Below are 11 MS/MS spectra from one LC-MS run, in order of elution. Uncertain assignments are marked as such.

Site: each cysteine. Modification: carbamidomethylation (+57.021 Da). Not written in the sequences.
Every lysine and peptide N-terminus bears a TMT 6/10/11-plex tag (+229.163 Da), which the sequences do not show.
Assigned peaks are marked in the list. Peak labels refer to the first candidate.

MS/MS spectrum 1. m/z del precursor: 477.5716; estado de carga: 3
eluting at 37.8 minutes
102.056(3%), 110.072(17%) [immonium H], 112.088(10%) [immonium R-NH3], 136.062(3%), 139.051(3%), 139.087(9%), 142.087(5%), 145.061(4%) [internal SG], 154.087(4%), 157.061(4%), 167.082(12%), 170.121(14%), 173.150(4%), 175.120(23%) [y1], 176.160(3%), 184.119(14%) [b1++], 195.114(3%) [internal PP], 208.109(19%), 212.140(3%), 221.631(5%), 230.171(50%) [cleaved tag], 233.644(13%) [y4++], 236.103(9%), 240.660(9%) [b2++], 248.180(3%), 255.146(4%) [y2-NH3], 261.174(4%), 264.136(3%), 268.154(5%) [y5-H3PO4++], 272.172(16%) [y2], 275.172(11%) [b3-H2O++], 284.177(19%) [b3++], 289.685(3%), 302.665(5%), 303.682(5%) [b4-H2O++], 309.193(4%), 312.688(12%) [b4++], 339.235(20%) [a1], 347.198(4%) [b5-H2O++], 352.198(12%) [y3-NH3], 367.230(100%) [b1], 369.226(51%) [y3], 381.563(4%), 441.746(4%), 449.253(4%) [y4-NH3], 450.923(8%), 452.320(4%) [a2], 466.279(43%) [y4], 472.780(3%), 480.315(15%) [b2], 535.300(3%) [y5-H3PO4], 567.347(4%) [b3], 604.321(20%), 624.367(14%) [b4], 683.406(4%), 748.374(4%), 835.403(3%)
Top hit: HLSGSSS(+79.97)PPPR
Confidence: 85%
Other possibilities: HLSGS(+79.97)SSPPPR (10%)

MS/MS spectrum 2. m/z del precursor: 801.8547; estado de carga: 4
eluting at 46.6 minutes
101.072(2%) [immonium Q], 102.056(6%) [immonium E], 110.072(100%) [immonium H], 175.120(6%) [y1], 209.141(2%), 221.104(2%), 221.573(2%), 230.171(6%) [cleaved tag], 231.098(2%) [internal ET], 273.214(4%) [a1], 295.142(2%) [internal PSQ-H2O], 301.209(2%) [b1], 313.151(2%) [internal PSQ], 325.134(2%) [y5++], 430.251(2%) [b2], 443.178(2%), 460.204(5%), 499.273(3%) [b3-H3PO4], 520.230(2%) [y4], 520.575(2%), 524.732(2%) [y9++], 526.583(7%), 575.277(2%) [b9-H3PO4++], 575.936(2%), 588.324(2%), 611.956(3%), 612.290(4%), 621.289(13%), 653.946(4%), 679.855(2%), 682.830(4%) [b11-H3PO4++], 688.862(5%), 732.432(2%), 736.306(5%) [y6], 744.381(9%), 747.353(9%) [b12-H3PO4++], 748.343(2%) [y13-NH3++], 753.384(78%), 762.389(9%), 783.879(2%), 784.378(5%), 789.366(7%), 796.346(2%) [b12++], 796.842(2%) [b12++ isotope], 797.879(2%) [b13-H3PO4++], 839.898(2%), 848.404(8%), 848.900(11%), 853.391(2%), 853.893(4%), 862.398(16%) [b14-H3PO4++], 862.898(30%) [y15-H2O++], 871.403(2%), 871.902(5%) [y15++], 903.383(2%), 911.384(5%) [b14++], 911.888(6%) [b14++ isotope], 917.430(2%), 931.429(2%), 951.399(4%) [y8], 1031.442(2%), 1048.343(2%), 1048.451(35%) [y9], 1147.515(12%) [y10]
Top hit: AES(+79.97)GRNHGESQETEHVVPSQSECQGR
Confidence: 85%
Other possibilities: AESGRNHGES(+79.97)QETEHVVPSQSECQGR (10%)

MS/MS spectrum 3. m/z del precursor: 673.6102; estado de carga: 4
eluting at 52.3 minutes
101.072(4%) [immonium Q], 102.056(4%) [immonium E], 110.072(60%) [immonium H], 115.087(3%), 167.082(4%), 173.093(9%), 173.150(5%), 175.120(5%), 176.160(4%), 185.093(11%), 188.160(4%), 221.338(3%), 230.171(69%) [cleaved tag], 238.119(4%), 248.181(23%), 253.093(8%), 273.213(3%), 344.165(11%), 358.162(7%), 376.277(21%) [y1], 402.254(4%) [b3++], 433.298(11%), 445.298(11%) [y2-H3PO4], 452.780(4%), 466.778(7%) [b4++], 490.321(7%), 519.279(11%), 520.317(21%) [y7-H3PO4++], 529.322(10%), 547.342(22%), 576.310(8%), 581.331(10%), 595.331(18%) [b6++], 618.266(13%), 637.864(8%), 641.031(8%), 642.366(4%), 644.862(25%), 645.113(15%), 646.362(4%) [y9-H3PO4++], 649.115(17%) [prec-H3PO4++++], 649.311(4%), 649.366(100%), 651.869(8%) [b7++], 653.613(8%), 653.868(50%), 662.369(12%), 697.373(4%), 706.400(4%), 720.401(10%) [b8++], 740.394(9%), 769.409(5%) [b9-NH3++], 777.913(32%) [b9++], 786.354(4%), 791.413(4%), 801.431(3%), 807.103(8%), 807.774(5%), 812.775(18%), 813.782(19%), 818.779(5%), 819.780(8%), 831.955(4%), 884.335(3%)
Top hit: SKEEQELHDIHSTRS(+79.97)K
Confidence: 75%
Other possibilities: SKEEQELHDIHS(+79.97)TRSK (15%); SKEEQELHDIHST(+79.97)RSK (10%)

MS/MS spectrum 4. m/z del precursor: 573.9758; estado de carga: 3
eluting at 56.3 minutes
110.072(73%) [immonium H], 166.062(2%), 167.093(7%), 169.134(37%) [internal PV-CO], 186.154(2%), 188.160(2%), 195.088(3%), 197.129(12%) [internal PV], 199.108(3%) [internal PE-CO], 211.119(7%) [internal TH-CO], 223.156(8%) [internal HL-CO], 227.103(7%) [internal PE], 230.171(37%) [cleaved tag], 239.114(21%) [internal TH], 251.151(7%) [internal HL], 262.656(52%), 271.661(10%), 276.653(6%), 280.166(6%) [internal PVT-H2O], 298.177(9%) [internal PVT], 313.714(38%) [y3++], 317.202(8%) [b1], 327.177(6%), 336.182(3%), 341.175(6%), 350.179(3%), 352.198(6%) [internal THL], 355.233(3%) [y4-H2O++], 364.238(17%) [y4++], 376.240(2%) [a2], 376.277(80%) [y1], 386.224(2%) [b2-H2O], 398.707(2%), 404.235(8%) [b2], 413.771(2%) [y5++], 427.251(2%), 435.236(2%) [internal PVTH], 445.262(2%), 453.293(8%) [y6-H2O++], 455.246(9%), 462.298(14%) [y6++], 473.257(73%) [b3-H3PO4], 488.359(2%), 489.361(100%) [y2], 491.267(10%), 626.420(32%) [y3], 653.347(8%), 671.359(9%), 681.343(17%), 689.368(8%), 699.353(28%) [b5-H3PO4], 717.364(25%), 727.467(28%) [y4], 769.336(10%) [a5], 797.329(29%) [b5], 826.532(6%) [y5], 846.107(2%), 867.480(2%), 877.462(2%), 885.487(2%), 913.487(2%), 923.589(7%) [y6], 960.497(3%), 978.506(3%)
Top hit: SSS(+79.97)PEPVTHLK
Confidence: 98%

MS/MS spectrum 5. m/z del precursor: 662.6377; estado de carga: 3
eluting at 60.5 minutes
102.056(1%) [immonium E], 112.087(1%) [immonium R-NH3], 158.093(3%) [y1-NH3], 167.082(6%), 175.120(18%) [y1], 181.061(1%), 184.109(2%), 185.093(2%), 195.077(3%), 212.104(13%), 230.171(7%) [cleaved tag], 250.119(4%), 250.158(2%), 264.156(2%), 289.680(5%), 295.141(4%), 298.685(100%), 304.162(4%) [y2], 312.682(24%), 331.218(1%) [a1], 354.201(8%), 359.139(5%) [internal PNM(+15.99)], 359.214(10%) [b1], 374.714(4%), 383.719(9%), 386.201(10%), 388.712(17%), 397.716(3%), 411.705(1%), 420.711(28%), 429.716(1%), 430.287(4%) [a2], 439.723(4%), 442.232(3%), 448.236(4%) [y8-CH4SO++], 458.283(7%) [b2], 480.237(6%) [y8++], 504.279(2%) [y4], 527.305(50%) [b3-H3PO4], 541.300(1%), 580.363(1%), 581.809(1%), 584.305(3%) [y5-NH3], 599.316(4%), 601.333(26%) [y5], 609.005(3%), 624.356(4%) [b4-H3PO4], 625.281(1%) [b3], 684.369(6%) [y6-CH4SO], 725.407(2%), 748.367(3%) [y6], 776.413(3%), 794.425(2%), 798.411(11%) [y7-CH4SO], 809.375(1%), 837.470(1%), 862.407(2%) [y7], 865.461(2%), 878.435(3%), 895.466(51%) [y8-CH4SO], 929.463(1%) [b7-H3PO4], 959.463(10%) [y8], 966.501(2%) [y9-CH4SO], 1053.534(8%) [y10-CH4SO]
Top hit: EVS(+79.97)PM(+15.99)SAPNM(+15.99)PSIER
Confidence: 99%

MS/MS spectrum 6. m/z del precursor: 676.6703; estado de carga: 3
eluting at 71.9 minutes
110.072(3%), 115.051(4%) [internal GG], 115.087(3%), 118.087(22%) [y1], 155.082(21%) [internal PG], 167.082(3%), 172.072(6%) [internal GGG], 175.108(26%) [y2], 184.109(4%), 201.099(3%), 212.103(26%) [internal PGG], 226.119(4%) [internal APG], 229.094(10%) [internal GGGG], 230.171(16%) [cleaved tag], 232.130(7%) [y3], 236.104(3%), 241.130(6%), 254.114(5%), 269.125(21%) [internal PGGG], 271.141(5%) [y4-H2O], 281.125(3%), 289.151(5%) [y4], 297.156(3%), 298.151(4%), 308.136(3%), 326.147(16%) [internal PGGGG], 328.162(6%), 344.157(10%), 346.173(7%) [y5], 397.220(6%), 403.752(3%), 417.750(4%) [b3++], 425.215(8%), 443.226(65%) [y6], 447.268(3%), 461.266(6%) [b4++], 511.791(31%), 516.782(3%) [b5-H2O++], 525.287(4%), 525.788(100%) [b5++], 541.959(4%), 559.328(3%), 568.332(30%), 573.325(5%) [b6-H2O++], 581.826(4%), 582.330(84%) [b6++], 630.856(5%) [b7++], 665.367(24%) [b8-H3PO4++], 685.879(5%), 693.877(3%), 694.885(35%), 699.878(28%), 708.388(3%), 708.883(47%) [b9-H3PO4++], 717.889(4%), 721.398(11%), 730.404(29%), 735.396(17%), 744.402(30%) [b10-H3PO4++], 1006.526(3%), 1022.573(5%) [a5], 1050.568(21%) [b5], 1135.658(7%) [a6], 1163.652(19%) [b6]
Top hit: SCKSELPS(+79.97)SAPGGGGV
Confidence: 85%
Other possibilities: SCKSELPSS(+79.97)APGGGGV (15%)

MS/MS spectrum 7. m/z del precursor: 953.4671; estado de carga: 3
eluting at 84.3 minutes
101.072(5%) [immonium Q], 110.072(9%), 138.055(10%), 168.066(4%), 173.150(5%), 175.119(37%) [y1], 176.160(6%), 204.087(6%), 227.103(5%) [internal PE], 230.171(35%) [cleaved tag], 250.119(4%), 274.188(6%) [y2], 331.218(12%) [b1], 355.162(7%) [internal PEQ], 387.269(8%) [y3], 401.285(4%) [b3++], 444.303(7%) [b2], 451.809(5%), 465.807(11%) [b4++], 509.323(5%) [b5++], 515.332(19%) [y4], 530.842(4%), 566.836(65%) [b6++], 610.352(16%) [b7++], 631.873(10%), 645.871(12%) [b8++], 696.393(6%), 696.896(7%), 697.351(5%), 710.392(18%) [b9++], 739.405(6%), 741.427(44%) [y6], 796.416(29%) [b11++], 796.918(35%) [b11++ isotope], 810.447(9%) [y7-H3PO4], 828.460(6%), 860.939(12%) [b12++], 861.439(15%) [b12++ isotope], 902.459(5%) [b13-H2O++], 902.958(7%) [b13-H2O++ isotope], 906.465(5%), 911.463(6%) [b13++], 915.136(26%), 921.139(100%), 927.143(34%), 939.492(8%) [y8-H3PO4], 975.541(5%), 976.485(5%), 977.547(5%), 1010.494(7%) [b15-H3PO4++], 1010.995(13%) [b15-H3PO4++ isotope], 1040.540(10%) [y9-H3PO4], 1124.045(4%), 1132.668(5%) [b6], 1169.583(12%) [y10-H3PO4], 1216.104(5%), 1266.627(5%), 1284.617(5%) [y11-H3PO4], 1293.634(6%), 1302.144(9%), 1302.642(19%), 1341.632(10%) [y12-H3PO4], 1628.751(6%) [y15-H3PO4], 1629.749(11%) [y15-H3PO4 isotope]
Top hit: TLKESDSAEGDETES(+79.97)PEQLVR
Confidence: 80%
Other possibilities: TLKESDSAEGDET(+79.97)ESPEQLVR (20%)

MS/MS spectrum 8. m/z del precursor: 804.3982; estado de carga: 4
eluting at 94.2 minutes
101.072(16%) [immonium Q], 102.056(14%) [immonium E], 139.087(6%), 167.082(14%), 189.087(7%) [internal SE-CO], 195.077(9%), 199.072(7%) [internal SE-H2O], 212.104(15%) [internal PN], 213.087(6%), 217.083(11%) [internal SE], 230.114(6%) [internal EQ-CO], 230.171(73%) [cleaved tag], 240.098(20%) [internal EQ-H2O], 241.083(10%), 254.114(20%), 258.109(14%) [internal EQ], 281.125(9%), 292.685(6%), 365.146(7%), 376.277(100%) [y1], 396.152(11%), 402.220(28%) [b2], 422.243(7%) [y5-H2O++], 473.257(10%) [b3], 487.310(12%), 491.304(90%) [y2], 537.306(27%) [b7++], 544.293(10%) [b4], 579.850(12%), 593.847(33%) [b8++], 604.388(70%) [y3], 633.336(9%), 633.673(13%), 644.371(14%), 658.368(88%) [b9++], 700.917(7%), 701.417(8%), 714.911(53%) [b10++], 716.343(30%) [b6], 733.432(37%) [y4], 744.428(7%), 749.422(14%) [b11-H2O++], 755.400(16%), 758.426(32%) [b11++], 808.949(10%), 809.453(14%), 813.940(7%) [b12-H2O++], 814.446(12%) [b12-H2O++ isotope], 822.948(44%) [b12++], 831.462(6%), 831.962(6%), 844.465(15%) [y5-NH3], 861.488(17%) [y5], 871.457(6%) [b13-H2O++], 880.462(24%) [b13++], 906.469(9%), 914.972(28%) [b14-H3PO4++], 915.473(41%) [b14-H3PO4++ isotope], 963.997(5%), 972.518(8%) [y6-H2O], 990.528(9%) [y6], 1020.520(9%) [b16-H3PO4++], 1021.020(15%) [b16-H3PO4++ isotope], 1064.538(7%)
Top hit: GDAAGDKLELSEDS(+79.97)PNSEQELDK
Confidence: 85%
Other possibilities: GDAAGDKLELS(+79.97)EDSPNSEQELDK (10%)

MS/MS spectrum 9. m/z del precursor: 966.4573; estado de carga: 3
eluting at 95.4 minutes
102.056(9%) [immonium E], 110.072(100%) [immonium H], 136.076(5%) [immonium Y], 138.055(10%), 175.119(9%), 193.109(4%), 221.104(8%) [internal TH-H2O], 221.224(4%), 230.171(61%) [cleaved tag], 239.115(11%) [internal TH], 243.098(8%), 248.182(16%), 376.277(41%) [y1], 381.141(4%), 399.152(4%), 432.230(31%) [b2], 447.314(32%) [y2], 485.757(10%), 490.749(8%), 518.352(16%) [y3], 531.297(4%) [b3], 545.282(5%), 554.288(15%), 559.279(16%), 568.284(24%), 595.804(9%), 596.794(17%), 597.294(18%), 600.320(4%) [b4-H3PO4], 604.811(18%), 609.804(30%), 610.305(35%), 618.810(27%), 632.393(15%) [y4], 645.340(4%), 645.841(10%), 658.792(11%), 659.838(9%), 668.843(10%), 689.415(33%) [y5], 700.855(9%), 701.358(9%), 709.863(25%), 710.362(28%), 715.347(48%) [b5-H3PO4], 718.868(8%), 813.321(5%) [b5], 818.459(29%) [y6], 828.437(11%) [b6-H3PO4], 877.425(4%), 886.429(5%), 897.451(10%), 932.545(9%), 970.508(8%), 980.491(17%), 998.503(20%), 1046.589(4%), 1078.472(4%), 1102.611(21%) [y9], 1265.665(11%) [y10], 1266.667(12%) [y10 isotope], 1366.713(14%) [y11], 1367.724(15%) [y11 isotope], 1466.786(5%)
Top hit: SDVS(+79.97)DIS(+79.97)THTVTYGNIEGNAAK
Confidence: 45%
Other possibilities: SDVS(+79.97)DIST(+79.97)HTVTYGNIEGNAAK (35%); SDVS(+79.97)DISTHT(+79.97)VTYGNIEGNAAK (15%)

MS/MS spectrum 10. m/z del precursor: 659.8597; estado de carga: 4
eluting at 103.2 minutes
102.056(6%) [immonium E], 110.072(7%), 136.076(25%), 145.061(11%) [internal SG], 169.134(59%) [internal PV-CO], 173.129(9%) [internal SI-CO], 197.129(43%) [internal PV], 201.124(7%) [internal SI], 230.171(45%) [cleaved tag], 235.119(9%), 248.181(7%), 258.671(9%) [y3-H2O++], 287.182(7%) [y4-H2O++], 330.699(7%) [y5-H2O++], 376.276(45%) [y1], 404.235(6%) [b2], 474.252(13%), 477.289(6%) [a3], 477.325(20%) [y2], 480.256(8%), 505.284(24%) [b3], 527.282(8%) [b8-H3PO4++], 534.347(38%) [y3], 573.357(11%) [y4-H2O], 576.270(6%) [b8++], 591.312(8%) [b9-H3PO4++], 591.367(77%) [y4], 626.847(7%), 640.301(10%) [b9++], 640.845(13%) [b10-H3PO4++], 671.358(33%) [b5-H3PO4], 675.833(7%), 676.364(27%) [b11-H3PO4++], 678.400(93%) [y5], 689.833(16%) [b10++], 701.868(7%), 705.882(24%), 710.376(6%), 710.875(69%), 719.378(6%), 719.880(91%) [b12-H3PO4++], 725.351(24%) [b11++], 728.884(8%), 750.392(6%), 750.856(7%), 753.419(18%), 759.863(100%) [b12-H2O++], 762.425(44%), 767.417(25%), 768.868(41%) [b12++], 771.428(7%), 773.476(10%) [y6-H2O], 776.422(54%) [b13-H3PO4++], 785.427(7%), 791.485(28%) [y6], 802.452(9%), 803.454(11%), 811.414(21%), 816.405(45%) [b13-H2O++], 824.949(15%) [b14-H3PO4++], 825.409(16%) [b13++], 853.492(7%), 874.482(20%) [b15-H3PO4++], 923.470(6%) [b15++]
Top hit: SSTPS(+79.97)PERQVASIPVLSGGTK
Confidence: 95%

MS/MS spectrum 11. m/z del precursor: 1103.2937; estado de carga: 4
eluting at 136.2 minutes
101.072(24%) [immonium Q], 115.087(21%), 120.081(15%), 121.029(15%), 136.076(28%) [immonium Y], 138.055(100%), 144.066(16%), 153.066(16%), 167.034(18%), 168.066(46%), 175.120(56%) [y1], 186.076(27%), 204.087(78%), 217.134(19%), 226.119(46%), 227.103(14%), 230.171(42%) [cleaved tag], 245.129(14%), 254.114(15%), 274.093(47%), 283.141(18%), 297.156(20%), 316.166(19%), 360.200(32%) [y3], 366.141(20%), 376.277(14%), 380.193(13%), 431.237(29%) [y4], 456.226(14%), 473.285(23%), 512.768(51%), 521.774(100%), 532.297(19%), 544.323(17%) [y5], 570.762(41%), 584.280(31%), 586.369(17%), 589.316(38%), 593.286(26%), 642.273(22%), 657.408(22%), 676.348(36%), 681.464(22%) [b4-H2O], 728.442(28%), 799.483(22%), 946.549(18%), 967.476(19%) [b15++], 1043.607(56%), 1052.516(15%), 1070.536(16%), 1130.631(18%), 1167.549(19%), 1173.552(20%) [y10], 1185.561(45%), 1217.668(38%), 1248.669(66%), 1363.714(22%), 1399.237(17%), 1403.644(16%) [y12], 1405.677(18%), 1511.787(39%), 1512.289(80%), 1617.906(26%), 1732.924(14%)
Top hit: RLSLPNTAWGSQS(+79.97)PEVASYGGGAAVGLATEDEEQQLAANR
Confidence: 40%
Other possibilities: RLSLPNTAWGS(+79.97)QSPEVASYGGGAAVGLATEDEEQQLAANR (5%); RLSLPNT(+79.97)AWGSQSPEVASYGGGAAVGLATEDEEQQLAANR (5%)

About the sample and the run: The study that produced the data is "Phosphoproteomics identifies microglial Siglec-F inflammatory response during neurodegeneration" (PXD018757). Sample from Mus musculus. Phosphoproteomics of mouse models of neurodegeneration (CK-p25, 5XFAD, Tau P301S) in hippocampus and cortex, compared with wild-type or control mice. TMT-multiplexed peptides were enriched for phosphotyrosine, MAPK/CDK substrate motifs or global phosphopeptides. The protein sample was treated with trypsin for digestion. The peptide ions were fragmented by HCD.